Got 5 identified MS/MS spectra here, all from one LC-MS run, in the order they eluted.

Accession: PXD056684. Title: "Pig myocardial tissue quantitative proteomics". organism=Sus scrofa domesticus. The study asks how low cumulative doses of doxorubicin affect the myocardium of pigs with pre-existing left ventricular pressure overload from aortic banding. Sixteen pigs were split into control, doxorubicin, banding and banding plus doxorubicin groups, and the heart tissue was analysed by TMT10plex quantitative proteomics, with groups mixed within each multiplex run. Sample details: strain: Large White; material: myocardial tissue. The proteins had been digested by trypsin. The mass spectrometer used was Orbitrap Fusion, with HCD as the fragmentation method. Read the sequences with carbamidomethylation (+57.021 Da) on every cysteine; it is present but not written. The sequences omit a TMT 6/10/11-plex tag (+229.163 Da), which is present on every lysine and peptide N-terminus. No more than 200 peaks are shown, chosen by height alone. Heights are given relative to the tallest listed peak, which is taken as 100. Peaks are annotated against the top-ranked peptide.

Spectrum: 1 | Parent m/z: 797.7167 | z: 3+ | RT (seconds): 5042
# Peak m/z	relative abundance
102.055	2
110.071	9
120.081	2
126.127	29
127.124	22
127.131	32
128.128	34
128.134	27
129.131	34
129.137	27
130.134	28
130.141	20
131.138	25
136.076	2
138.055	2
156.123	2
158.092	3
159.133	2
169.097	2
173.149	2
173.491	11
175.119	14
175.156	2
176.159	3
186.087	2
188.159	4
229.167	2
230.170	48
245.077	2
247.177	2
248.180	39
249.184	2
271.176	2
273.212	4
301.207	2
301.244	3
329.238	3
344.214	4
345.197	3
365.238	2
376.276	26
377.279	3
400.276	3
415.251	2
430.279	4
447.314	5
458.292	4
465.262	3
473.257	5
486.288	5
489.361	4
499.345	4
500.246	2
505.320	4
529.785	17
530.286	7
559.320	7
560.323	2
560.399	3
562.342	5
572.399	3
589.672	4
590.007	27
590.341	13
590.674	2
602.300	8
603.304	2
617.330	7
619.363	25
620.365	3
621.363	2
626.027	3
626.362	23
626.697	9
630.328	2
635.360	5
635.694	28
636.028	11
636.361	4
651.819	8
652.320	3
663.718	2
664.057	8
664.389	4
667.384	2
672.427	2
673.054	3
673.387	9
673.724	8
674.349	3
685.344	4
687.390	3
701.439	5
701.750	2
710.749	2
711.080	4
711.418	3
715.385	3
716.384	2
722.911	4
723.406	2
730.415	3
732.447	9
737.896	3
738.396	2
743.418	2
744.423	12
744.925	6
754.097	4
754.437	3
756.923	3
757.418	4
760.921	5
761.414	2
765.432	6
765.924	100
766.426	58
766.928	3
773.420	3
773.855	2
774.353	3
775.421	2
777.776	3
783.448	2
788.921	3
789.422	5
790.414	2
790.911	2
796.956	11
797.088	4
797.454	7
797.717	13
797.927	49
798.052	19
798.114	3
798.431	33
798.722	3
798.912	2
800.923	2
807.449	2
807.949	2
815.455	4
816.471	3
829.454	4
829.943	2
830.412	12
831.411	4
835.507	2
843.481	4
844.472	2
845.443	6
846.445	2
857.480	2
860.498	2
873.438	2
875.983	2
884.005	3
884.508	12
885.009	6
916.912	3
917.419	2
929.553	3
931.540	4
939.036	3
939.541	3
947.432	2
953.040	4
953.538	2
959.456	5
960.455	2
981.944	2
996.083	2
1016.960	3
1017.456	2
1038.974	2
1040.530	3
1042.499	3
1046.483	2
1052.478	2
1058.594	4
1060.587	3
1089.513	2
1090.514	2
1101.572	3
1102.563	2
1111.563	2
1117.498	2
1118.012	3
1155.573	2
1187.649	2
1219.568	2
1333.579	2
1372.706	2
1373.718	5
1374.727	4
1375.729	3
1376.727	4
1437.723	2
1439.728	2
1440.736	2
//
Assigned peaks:
mz,ion
175.12,y1 +R
430.28,y4 +AAL
559.32,y5 +E
674.35,y6 +D
773.42,y7 +V
465.26,y8++ +R
529.79,y9++ +E
651.82,y11++ +ED
773.86,y13++ +ED
301.21,b1 +A
415.25,b2 +N
486.29,b3 +A
617.33,b4 +M
730.42,b5 +L
845.44,b6 +D
1089.51,b8 +ED
1333.58,b10 +ED
916.91,b14++
1016.96,b16++ +EA
1052.48,b17++ +A
158.09,y1-NH3
271.18,y2-NH3
1155.57,y10-H2O
273.21,a1
458.29,a3
797.72,precursor+++
102.06,E immonium
230.17,intact tag
126.13,reporter
127.12,reporter
127.13,reporter
128.13,reporter
128.13,reporter
129.13,reporter
129.14,reporter
130.13,reporter
130.14,reporter
131.14,reporter
530.29,y9++ 13C
560.32,y5 13C
652.32,y11++ 13C
774.35,y13++ 13C
798.05,precursor+++ 13C
846.45,b6 13C
917.42,b14++ 13C
1017.46,b16++ 13C
1090.51,b8 13C
Leading candidate: ANAMLDEDEDERVDEAALR
Match confidence: 0.90
Chemical formula: C94[13C]4H160N27[15N]O39S
Mass error: +2.5 ppm
Observed mass: 2390.128 Da
Apparently also in the isolation window: NEEIDEM(ox)IK, charge 2, m/z 797.92; its peaks: y1 376.28, b2 473.26, y2 489.36, b3 602.30, b4 715.39, b5 830.41, b6 959.46, b8 1219.57

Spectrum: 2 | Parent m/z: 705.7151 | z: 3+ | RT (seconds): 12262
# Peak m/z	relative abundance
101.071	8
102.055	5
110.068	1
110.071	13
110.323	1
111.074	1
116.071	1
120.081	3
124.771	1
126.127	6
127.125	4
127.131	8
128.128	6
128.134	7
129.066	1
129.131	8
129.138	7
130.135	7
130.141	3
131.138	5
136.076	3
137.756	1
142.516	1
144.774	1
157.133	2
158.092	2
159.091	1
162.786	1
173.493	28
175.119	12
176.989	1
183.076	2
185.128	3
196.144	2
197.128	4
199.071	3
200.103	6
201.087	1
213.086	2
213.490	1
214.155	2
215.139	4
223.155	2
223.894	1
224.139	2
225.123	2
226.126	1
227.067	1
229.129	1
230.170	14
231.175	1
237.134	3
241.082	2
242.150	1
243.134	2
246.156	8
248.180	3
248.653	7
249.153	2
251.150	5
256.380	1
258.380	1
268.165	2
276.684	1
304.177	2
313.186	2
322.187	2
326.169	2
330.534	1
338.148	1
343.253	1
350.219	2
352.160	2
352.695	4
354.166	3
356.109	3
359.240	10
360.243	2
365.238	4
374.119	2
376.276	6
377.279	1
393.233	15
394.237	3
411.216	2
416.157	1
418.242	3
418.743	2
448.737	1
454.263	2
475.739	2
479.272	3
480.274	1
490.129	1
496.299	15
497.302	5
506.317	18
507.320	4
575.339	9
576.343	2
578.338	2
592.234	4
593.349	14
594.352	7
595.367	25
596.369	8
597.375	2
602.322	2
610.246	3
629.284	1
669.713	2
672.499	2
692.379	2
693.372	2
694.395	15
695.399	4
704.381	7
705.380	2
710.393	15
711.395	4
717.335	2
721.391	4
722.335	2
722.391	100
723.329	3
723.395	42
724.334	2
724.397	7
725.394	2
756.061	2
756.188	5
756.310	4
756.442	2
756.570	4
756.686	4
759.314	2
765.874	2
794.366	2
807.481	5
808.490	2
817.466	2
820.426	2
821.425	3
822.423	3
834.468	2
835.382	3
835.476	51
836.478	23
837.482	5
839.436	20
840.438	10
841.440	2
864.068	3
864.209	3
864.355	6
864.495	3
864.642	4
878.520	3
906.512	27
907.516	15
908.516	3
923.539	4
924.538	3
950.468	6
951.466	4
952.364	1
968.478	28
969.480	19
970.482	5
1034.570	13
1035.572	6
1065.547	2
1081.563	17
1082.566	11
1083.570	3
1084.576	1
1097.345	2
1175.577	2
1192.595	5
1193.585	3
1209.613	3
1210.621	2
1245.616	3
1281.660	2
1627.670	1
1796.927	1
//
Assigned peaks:
mz,ion
175.12,y1 +R
246.16,y2 +A
359.24,y3 +L
496.30,y4 +H
248.65,y4++
595.37,y5 +V
710.39,y6 +D
839.44,y7 +E
968.48,y8 +E
1081.56,y9 +L
1209.61,y10 +Q
393.23,b1 +Y
506.32,b2 +L
593.35,b3 +S
722.39,b4 +E
835.48,b5 +L
906.51,b6 +A
1034.57,b7 +Q
158.09,y1-NH3
229.13,y2-NH3
479.27,y4-NH3
578.34,y5-NH3
692.38,y6-H2O
693.37,y6-NH3
821.43,y7-H2O
411.22,y7-H2O++
950.47,y8-H2O
475.74,y8-H2O++
1192.60,y10-NH3
575.34,b3-H2O
817.47,b5-H2O
365.24,a1
694.40,a4
807.48,a5
878.52,a6
157.13,int LA-CO
185.13,int LA
200.10,int AQ
214.16,int QL-CO
215.14,int EL-CO
223.16,int HL-CO
225.12,int EL-H2O
237.13,int VH
242.15,int QL
243.13,int EL
251.15,int HL
313.19,int LAQ
322.19,int HLA
350.22,int VHL
352.16,int DVH
356.11,int EED-H2O
374.12,int EED
101.07,Q immonium
102.06,E immonium
110.07,H immonium
136.08,Y immonium
230.17,intact tag
126.13,reporter
127.13,reporter
127.13,reporter
128.13,reporter
128.13,reporter
129.13,reporter
129.14,reporter
130.14,reporter
130.14,reporter
131.14,reporter
111.07,H immonium 13C
231.18,intact tag 13C
249.15,y4++ 13C
360.24,y3 13C
394.24,b1 13C
480.27,y4-NH3 13C
497.30,y4 13C
507.32,b2 13C
576.34,b3-H2O 13C
594.35,b3 13C
596.37,y5 13C
597.38,y5 13C2
695.40,a4 13C
711.40,y6 13C
723.40,b4 13C
724.40,b4 13C2
808.49,a5 13C
822.42,y7-H2O 13C
836.48,b5 13C
837.48,b5 13C2
840.44,y7 13C
841.44,y7 13C2
907.52,b6 13C
908.52,b6 13C2
951.47,y8-H2O 13C
969.48,y8 13C
970.48,y8 13C2
1035.57,b7 13C
1082.57,y9 13C
1083.57,y9 13C2
1084.58,y9 13C3
1210.62,y10 13C
Leading candidate: YLSELAQLEEDVHLAR
Match confidence: 0.99
Chemical formula: C91[13C]4H152N23[15N]O30
Mass error: +1.1 ppm
Observed mass: 2114.123 Da

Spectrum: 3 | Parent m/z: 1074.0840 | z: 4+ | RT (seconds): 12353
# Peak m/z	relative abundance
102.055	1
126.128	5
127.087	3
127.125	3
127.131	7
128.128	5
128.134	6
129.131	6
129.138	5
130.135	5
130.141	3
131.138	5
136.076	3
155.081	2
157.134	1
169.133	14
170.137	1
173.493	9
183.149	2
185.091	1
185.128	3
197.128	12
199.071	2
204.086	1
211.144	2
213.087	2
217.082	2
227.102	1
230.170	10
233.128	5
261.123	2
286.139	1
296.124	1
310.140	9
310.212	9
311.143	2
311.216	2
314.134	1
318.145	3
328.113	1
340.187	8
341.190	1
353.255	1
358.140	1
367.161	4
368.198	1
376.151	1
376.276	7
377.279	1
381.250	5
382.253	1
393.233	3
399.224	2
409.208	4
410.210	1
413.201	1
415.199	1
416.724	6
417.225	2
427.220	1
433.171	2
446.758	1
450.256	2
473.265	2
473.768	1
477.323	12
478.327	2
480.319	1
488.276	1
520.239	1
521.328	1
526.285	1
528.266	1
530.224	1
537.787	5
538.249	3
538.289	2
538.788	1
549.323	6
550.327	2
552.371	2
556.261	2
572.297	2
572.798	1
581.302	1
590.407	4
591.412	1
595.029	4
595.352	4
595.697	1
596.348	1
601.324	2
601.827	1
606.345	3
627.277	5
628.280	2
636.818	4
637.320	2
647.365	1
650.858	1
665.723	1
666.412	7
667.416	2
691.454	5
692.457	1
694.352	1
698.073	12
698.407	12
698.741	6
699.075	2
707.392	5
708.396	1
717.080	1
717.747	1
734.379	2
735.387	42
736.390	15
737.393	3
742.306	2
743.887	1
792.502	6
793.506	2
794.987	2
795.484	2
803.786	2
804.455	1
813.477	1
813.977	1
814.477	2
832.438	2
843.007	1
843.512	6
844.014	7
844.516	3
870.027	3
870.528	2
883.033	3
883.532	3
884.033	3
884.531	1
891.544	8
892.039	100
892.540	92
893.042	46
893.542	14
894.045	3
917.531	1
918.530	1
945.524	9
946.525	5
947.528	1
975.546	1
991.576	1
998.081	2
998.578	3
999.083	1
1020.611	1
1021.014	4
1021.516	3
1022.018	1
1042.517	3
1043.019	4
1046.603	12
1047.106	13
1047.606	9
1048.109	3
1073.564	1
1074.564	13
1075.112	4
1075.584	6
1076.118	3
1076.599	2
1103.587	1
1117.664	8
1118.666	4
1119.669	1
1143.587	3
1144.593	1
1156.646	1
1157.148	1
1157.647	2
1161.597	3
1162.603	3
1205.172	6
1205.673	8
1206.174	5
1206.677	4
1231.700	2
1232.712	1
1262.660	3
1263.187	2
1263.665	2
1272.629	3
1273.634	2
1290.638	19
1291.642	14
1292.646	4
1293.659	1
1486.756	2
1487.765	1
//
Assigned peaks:
mz,ion
376.28,y1 +K
477.32,y2 +T
590.41,y3 +I
691.45,y4 +T
792.50,y5 +T
1020.61,y7 +EV
1117.66,y8 +P
1231.70,y9 +N
794.99,y10++ +K
843.51,y11++ +P
892.04,y12++ +P
595.03,y12+++
998.08,y14++ +PD
665.72,y14+++
1046.60,y15++ +P
698.07,y15+++
717.08,y16+++ +G
1156.65,y17++ +Y
1205.17,y18++ +P
803.79,y18+++
393.23,b1 +Y
450.26,b2 +G
549.32,b3 +V
606.35,b4 +G
735.39,b5 +E
832.44,b6 +P
945.52,b7 +L
1161.60,b9 +ES
1290.64,b10 +E
1486.76,b12 +PV
883.03,y12-H2O++
1143.59,b9-H2O
1272.63,b10-H2O
521.33,a3
707.39,a5
917.53,a7
127.09,int GP-CO
155.08,int GP
157.13,int LA-CO
169.13,int PV-CO
183.15,int PL-CO
185.09,int DP-CO
185.13,int LA
197.13,int PV
199.07,int ES-H2O
211.14,int PL
213.09,int DP
217.08,int ES
227.10,int EP
233.13,int PY-CO
261.12,int PY
286.14,int VGE
296.12,int SEP-H2O
310.14,int PPD
310.21,int PVL
314.13,int SEP
318.15,int PYG
340.19,int EPL
367.16,int GPPD
376.15,int DPY
381.25,int PVLA
399.22,int LAVD
413.20,int SEPV
415.20,int PYGP
427.22,int PLES
433.17,int DPYG
480.32,int PVLAV
528.27,int PEVTT
552.37,int PPK
556.26,int PLESE
627.28,int PYGPPD
666.41,int PPKN
698.41,int KNPE
102.06,E immonium
136.08,Y immonium
230.17,intact tag
126.13,reporter
127.13,reporter
127.13,reporter
128.13,reporter
128.13,reporter
129.13,reporter
129.14,reporter
130.14,reporter
130.14,reporter
131.14,reporter
170.14,int PV-CO 13C
311.14,int PPD 13C
311.22,int PVL 13C
341.19,int EPL 13C
377.28,y1 13C
382.25,int PVLA 13C
478.33,y2 13C
550.33,b3 13C
591.41,y3 13C
628.28,int PYGPPD 13C
667.42,int PPKN 13C
692.46,y4 13C
708.40,a5 13C
736.39,b5 13C
737.39,b5 13C2
793.51,y5 13C
795.48,y10++ 13C
844.01,y11++ 13C
844.52,y11++ 13C2
883.53,y12-H2O++ 13C
884.03,y12-H2O++ 13C2
884.53,y12-H2O++ 13C3
892.54,y12++ 13C
893.04,y12++ 13C2
893.54,y12++ 13C3
918.53,a7 13C
946.53,b7 13C
947.53,b7 13C2
998.58,y14++ 13C
999.08,y14++ 13C2
1047.11,y15++ 13C
1047.61,y15++ 13C2
1048.11,y15++ 13C3
1118.67,y8 13C
1119.67,y8 13C2
1144.59,b9-H2O 13C
1157.15,y17++ 13C
1157.65,y17++ 13C2
1162.60,b9 13C
1205.67,y18++ 13C
1206.17,y18++ 13C2
1206.68,y18++ 13C3
1232.71,y9 13C
1273.63,b10-H2O 13C
1291.64,b10 13C
1292.65,b10 13C2
1293.66,b10 13C3
1487.77,b12 13C
Leading candidate: YGVGEPLESEPVLAVDPYGPPDPPKNPEVTTITK
Match confidence: 0.99
Chemical formula: C188[13C]12H313N40[15N]3O60
Mass error: -0.2 ppm
Observed mass: 4292.307 Da

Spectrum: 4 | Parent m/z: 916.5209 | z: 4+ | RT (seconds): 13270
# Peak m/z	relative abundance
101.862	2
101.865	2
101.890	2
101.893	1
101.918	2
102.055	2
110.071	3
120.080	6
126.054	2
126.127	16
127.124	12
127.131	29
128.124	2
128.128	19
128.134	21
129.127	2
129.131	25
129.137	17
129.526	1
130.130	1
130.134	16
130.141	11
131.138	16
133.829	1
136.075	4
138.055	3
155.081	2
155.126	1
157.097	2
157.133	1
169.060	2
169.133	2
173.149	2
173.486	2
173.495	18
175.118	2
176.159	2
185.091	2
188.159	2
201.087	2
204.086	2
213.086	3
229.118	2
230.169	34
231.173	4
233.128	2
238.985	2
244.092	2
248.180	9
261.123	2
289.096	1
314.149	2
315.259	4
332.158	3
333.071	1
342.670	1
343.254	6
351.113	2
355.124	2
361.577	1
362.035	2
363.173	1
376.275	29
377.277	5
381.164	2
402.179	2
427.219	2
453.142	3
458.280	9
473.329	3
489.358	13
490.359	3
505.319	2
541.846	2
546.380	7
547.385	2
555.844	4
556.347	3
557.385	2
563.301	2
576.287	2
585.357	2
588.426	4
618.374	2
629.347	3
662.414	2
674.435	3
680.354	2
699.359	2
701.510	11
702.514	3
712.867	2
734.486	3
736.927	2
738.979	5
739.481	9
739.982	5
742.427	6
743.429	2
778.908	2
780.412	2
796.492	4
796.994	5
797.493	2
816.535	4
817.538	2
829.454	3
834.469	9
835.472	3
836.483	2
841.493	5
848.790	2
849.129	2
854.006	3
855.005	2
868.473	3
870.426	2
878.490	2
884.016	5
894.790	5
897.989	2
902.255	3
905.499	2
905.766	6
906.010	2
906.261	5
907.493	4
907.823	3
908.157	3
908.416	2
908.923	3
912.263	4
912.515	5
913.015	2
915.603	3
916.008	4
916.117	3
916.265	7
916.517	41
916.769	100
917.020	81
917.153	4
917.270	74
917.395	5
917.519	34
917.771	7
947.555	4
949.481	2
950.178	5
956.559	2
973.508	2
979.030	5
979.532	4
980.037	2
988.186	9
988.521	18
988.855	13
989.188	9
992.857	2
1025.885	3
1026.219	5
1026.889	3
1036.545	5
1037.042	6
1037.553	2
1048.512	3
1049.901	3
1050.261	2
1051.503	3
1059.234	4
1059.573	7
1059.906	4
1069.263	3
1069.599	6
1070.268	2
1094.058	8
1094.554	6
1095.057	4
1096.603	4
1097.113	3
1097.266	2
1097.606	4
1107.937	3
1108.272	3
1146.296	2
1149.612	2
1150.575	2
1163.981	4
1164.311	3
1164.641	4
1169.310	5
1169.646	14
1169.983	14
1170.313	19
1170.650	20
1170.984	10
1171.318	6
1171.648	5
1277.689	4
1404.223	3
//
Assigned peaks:
mz,ion
376.28,y1 +K
489.36,y2 +I
588.43,y3 +V
701.51,y4 +L
816.54,y5 +D
738.98,y9++
796.49,y10++ +D
854.01,y11++ +D
1096.60,y16++
1050.26,y24+++
1069.26,y25+++ +G
343.25,b1 +I
458.28,b2 +D
629.35,b4 +GN
742.43,b5 +L
841.49,b6 +V
555.84,b8++ +IR
979.03,b16++
1036.55,b17++ +D
1094.06,b18++ +D
848.79,b19+++ +K
988.19,b23+++
1025.89,b24+++ +L
912.52,b15-H2O++
315.26,a1
912.26,precursor-NH3++++
916.52,precursor++++
120.08,F immonium
136.08,Y immonium
230.17,intact tag
126.13,reporter
127.12,reporter
127.13,reporter
128.12,reporter
128.13,reporter
128.13,reporter
129.13,reporter
129.13,reporter
129.14,reporter
130.13,reporter
130.13,reporter
130.14,reporter
131.14,reporter
231.17,intact tag 13C
377.28,y1 13C
490.36,y2 13C
556.35,b8++ 13C
702.51,y4 13C
743.43,b5 13C
796.99,y10++ 13C
797.49,y10++ 13C2
817.54,y5 13C
849.13,b19+++ 13C
913.02,b15-H2O++ 13C
916.77,precursor++++ 13C
917.02,precursor++++ 13C2
917.27,precursor++++ 13C3
979.53,b16++ 13C
980.04,b16++ 13C2
988.52,b23+++ 13C
988.86,b23+++ 13C2
989.19,b23+++ 13C3
1026.22,b24+++ 13C
1037.04,b17++ 13C
1069.60,y25+++ 13C
1094.55,b18++ 13C
1095.06,b18++ 13C2
1097.11,y16++ 13C
1097.61,y16++ 13C2
Leading candidate: IDGNLVIRPYTPVSSDDDKGFVDLVIK
Match confidence: 0.99
Chemical formula: C158[13C]12H275N36[15N]3O49
Mass error: +0.1 ppm
Observed mass: 3662.054 Da

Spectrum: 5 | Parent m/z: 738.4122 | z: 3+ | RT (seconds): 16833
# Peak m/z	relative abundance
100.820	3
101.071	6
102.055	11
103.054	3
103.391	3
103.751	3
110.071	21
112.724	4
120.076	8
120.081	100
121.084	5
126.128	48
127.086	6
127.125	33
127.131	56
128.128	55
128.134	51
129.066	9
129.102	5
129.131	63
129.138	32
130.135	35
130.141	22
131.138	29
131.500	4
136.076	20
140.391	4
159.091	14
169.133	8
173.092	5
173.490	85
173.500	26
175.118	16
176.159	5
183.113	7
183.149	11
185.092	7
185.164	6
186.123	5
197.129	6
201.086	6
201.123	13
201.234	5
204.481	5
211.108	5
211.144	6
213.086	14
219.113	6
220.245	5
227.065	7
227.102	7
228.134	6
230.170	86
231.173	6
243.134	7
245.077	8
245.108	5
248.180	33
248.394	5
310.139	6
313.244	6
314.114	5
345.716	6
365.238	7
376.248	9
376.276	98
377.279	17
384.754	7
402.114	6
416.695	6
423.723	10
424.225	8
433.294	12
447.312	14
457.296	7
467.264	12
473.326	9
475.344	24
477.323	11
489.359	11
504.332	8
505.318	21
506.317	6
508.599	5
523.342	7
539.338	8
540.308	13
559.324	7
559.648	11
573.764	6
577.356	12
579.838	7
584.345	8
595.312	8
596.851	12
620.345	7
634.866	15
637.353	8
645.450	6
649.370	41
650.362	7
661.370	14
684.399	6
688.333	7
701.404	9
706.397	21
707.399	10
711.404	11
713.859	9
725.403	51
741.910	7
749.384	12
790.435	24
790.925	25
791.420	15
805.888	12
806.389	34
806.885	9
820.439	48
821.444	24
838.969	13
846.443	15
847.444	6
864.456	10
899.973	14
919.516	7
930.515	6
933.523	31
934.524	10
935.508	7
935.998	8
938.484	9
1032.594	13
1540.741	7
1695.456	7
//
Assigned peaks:
mz,ion
376.28,y1 +K
505.32,y2 +E
649.37,y4 +GS
577.36,b3 +SFL
706.40,b4 +E
820.44,b5 +N
933.52,b6 +L
1032.59,b7 +V
102.06,E immonium
120.08,F immonium
230.17,intact tag
126.13,reporter
127.13,reporter
127.13,reporter
128.13,reporter
128.13,reporter
129.13,reporter
129.14,reporter
130.14,reporter
130.14,reporter
131.14,reporter
121.08,F immonium 13C
231.17,intact tag 13C
377.28,y1 13C
506.32,y2 13C
707.40,b4 13C
821.44,b5 13C
934.52,b6 13C
Leading candidate: SFLENLVTAFNVGSEK
Match confidence: 0.99
Chemical formula: C95[13C]8H163N21[15N]2O30
Mass error: +0.1 ppm
Observed mass: 2212.215 Da